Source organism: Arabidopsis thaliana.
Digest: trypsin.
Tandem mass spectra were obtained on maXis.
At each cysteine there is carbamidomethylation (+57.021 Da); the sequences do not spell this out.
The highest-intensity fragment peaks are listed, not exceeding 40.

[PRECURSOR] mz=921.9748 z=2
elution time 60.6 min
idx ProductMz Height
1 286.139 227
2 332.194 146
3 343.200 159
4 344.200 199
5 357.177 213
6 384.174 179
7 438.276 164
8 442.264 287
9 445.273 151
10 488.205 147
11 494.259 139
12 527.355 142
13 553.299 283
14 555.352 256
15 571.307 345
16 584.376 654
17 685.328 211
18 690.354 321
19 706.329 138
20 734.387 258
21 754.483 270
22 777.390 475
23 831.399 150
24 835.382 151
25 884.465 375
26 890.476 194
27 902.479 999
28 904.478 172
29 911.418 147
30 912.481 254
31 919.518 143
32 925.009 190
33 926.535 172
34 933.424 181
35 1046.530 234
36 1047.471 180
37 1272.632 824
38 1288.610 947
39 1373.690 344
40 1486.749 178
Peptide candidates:
1. DIGALTPEEELTELGQK (very likely, 90%)
Formula: C79H131N19O31
Intensity explained: 26%
Cleavages seen: 7 of 16
Observed mass: 1841.935 Da
Stretches of unproven order: D1-G3, P7-E8, E9-E13, G15-K17
Explained peaks: 286.14: b3; 332.19: y3; 357.18: b4; 445.27: y4; 553.30: b6-H2O; 571.31: b6; 1046.53: y9; 1272.63: y11; 1373.69: y12; 1486.75: y13